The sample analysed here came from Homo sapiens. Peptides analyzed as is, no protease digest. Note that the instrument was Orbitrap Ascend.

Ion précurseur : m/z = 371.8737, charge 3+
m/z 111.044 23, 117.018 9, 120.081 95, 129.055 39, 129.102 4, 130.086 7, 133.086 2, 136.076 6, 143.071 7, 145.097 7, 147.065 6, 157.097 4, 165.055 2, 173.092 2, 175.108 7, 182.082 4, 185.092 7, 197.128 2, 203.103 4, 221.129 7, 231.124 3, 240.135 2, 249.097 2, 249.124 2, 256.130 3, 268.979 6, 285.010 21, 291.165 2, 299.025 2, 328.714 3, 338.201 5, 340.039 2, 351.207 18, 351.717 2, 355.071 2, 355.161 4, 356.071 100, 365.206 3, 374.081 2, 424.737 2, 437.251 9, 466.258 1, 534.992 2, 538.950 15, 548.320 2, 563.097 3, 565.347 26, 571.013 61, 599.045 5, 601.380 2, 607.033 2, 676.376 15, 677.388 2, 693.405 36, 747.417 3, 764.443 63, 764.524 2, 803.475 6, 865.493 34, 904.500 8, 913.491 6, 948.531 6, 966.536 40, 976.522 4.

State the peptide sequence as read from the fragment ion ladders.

A precursor at m/z 371.8737 with charge 3+ means a neutral mass of 1112.599 Da.

y ions, from the C-terminus, starting at water plus a proton (19.018):
y1 182.082: +163.064 = Y
y3 437.251: +255.169 = a gap (could be R + V, in either order)
y4 565.347: +128.096 = K
y5 693.405: +128.058 = Q
y6 764.443: +71.038 = A
y7 865.493: +101.050 = T
y8 966.536: +101.043 = T
Gap between the last y ion and the whole peptide (MH+): 147.07 = F

Result: FTTAQK[gap 255.169]Y, incomplete where a mass is shown.

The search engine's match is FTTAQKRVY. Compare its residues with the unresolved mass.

255.169: RV, 255.170 by calculation
Whole peptide: calculated 1112.598 Da, measured 1112.599.

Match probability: 0.99
Matched peaks: 120.081 is imm(F), 764.443 is y6, 966.536 is y8, 693.405 is y5, 865.493 is y7, 565.347 is y4, 676.376 is y5-NH3, 437.251 is y3, 145.097 is TA-CO internal, 221.129 is a2, 175.108 is TT-CO internal, 185.092 is TT-H2O internal, 136.076 is imm(Y), 948.531 is y8-H2O, 203.103 is TT internal, 182.082 is y1, 747.417 is y6-NH3, 173.092 is TA internal, 424.737 is y7-NH3(2+), 548.320 is y4-NH3, 249.124 is b2